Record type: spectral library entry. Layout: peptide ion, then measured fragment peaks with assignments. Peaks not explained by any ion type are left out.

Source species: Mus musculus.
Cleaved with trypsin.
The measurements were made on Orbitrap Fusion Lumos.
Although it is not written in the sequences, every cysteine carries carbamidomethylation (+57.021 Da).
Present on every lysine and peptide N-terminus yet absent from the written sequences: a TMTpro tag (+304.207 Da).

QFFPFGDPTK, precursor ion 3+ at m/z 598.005
120.081; 100 <imm(F)> | 580.344; 93 <b2> | 433.280; 63 <b1> | 552.365; 56 <y2> | 649.425; 50 <y3>
727.414; 43 <b3> | 305.216; 37 <whole tag> | 451.323; 31 <y1> | 699.419; 26 <a3> | 417.180; 18 <internal-PFGD>
325.217; 13 <y3++> | 302.152; 10 <internal-PFG> | 821.481; 8 <y5> | 534.359; 6 <y2-H2O> | 405.285; 5 <a1>
631.416; 5 <y3-H2O> | 320.128; 4 <internal-FGD>
Confidence: 99%

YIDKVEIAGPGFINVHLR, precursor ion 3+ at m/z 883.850
1109.628; 100 <y10> | 110.072; 97 <imm(H)> | 1180.664; 96 <y11> | 696.392; 82 <b3> | 678.908; 76 <b6++>
175.120; 68 <y1> | 468.281; 67 <b1> | 1052.606; 67 <y9> | 305.216; 61 <whole tag> | 1293.750; 53 <y12>
1423.796; 46 <y13 M+1> | 1422.791; 45 <y13> | 120.081; 36 <imm(F)> | 581.366; 33 <b2> | 440.286; 30 <a1>
136.076; 30 <imm(Y)> | 638.378; 28 <y5> | 408.236; 28 <y3-NH3> | 978.086; 27 <y15++ M+1> | 425.265; 26 <y3>
614.388; 24 <b5++> | 564.852; 23 <b4++> | 770.969; 22 <b8++> | 735.450; 21 <b7++> | 1522.864; 21 <y14 M+1>
1092.609; 21 <y10-NH3> | 955.556; 21 <y8> | 799.479; 19 <b9++> | 977.589; 19 <y15++> | 1521.863; 19 <y14>
621.344; 18 <y5-NH3> | 751.464; 18 <y6> | 288.204; 17 <y2> | 524.334; 14 <y4> | 876.514; 13 <b11++>
Confidence: 90%

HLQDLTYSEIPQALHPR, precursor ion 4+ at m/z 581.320
399.727; 100 <b4++> | 110.072; 76 <imm(H)> | 818.466; 72 <y7> | 497.789; 65 <b6-H2O++> | 442.273; 49 <b1>
272.173; 47 <y2> | 593.355; 33 <y5> | 175.120; 31 <y1> | 136.076; 30 <imm(Y)> | 555.360; 29 <b2>
506.795; 27 <b6++> | 102.056; 22 <imm(E)> | 623.322; 22 <b8-NH3++> | 622.836; 21 <b8-H2O++> | 342.214; 20 <b3++>
721.407; 19 <y6> | 456.272; 19 <b5++> | 798.441; 16 <b4> | 579.323; 16 <b7-H2O++> | 522.315; 14 <y4>
255.147; 14 <y2-NH3> | 305.215; 13 <whole tag> | 683.424; 11 <b3> | 226.119; 11 <internal-PQ> | 409.734; 10 <y7++>
101.071; 10 <imm(Q)> | 158.094; 10 <y1-NH3> | 410.242; 10 <internal-IPQA> | 994.579; 8 <b6-H2O> | 217.083; 8 <internal-SE>
Confidence: 99%

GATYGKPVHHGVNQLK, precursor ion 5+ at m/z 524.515
451.322; 100 <y1> | 136.076; 62 <imm(Y)> | 534.323; 43 <b3> | 110.072; 36 <imm(H)> | 305.216; 34 <whole tag>
593.860; 33 <b6++> | 433.275; 24 <b2> | 564.406; 19 <y2> | 760.451; 18 <b9++> | 691.921; 16 <b8++>
643.034; 15 <b13+++> | 101.071; 13 <imm(Q)> | 571.998; 12 <b11+++> | 362.238; 10 <b1> | 408.200; 7 <internal-HGVN>
195.088; 7 <internal-HG> | 605.020; 6 <b12+++> | 697.391; 6 <b4> | 552.992; 6 <b10+++> | 754.407; 5 <b5>
685.723; 5 <b14+++> | 275.126; 5 <internal-HH> | 675.437; 5 <y3-NH3> | 507.307; 5 <b9+++> | 653.397; 4 <internal-YGK>
334.189; 4 <internal-PVH> | 294.157; 3 <internal-HGV>
Confidence: 99%